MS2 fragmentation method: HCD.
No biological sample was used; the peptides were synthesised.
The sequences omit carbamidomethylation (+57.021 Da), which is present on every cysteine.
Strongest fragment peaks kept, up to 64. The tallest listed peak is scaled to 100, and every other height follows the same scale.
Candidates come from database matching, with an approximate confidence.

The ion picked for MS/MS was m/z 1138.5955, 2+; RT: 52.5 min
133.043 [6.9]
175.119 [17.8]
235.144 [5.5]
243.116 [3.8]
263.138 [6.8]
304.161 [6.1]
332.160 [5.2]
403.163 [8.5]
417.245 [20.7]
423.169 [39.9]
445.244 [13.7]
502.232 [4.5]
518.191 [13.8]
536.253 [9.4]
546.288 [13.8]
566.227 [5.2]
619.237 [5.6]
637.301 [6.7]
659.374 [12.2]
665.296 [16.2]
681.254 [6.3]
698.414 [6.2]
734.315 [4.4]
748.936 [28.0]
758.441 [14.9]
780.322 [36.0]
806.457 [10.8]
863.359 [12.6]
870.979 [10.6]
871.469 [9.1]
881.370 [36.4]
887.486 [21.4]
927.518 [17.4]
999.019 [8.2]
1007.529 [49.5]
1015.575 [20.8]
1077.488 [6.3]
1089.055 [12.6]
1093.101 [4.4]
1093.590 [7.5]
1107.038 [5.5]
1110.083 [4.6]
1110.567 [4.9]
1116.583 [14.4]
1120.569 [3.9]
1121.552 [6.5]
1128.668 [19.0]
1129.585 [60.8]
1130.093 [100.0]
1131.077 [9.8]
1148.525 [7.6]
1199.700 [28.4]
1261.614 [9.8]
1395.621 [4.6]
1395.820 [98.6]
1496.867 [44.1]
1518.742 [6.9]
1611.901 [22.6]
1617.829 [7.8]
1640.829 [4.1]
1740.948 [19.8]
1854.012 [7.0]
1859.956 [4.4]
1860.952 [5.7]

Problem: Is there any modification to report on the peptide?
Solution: No.

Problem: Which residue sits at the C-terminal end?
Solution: Arginine [R].

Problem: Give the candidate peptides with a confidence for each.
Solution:
1. VYCLEDTPVALKEVLELER (0.99)

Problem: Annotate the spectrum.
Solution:
175.12: y1 +R
304.16: y2 +E
417.25: y3 +L
546.29: y4 +E
659.37: y5 +L
758.44: y6 +V
887.49: y7 +E
1015.58: y8 +K
1128.67: y9 +L
1199.70: y10 +A
1395.82: y12 +PV
698.41: y12++
1496.87: y13 +T
748.94: y13++
1611.90: y14 +D
806.46: y14++
1740.95: y15 +E
870.98: y15++
1854.01: y16 +L
927.52: y16++
1007.53: y17++ +C
1089.06: y18++ +Y
263.14: b2 +VY
423.17: b3 +C
536.25: b4 +L
665.30: b5 +E
780.32: b6 +D
881.37: b7 +T
1077.49: b9 +PV
1148.53: b10 +A
1261.61: b11 +L
1518.74: b13 +KE
1617.83: b14 +V
1859.96: b16 +LE
999.02: y17-NH3++
863.36: b7-H2O
235.14: a2
637.30: a5
1129.59: precursor-H2O++
1130.09: precursor-NH3++
403.16: internal CLE
518.19: internal CLED
566.23: internal YCLE
133.04: immonium C(cam)
1860.95: b16 isotope

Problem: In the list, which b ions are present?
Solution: b2, b3, b4, b5, b6, b7, b9, b10, b11, b13, b14 and b16.

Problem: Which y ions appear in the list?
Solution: y1, y2, y3, y4, y5, y6, y7, y8, y9, y10, y12, y13, y14, y15, y16, y17 and y18.

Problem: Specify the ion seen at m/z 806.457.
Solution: m/z 806.457 is identified as y14++, representing the last 14 residues (DTPVALKEVLELER), charge 2+.

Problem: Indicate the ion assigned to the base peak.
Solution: The peak at m/z 1130.093 is the ion precursor-NH3++, which here means the whole peptide after loss of ammonia.